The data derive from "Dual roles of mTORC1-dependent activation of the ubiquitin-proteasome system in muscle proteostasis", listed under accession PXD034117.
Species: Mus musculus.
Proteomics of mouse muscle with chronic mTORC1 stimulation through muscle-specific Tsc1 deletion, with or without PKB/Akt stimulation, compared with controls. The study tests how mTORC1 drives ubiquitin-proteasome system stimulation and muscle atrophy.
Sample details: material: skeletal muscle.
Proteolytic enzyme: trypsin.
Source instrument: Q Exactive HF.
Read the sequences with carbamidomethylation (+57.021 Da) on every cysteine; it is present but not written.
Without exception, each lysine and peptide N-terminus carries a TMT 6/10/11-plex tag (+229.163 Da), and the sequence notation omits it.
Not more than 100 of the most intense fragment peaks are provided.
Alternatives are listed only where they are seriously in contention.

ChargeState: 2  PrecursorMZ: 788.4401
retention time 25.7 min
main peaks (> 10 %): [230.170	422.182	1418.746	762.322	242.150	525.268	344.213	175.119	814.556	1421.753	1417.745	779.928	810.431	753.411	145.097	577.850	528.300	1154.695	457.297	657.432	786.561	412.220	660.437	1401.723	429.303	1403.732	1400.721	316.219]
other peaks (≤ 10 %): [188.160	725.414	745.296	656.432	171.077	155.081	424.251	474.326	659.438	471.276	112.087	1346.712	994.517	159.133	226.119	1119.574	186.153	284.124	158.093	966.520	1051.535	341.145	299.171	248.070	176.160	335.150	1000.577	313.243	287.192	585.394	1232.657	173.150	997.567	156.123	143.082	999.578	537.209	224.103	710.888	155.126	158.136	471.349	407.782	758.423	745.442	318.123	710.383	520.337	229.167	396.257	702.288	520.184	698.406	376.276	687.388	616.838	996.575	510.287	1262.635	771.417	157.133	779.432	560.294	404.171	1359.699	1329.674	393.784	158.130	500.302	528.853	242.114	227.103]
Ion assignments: imm. R-17 = 112.087, y(1)-17 = 158.093, y(1) = 175.119, intact tag = 230.170, a(1) = 316.219, y(2)-17 = 318.123, y(2) = 335.150, internal PQD = 341.145, b(1) = 344.213, y(3)-18 = 404.171, y(3) = 422.182, a(2) = 429.303, b(2) = 457.297, y(4)-17 = 520.184, b(5)(2+) = 520.337, y(4) = 537.209, y(7)(2+) = 560.294, b(6)(2+) = 577.850, y(8)(2+) = 616.838, internal KPQD = 698.406, y(6)-17 = 745.296, y(6) = 762.322, parent-18(2+) = 779.432, parent-17(2+) = 779.928, a(3) = 786.561, b(3) = 814.556, y(7) = 1119.574, b(6) = 1154.695, y(8) = 1232.657
Rank 1: NLKPQDSCR
Chance of being right: 0.99
Calculated mass: 1574.8605 Da
Cleavages seen: 7 of 8
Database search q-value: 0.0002
From protein: Obscurin (Obscn, A2AAJ9)
Residues: 5349-5357
Taxon: Mus musculus
Neutral mass: 1574.866 Da
Residues whose order the peaks leave open: P4-Q5